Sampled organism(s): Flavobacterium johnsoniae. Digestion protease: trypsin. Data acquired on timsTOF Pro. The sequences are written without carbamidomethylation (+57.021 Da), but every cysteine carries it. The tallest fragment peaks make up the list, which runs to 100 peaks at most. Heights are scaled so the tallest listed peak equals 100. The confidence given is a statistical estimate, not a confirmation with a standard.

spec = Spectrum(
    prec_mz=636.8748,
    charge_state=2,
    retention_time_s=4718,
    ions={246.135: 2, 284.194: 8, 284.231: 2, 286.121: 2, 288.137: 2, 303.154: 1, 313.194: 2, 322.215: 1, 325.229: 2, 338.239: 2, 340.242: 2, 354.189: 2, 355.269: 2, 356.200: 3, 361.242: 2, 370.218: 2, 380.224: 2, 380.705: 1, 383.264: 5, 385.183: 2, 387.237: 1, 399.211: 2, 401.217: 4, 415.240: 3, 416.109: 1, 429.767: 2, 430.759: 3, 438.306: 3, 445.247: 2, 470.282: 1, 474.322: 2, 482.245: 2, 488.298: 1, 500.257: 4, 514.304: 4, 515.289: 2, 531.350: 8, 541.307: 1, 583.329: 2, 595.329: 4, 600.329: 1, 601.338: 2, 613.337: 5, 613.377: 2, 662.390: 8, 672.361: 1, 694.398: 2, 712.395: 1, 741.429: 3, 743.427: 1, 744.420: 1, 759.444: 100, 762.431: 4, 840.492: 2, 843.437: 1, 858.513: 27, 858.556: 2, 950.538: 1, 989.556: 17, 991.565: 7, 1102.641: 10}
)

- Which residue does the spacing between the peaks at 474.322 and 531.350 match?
  A gap of 57.028 fits glycine (G), residue mass 57.021.

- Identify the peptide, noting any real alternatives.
  GILMVPMGLTLK
Conf.: firm, 99%

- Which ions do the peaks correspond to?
  284.19 → b3
286.12 → internal-PMG
361.24 → y3
380.22 → y7^2
415.24 → b4
429.77 → y8^2
474.32 → y4
500.26 → internal-PMGLT
514.30 → b5
531.35 → y5
613.34 → internal-PMGLTL
662.39 → y6
741.43 → y7-H2O
759.44 → y7
840.49 → y8-H2O
858.51 → y8
989.56 → y9
1102.64 → y10

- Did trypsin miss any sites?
  Zero missed sites.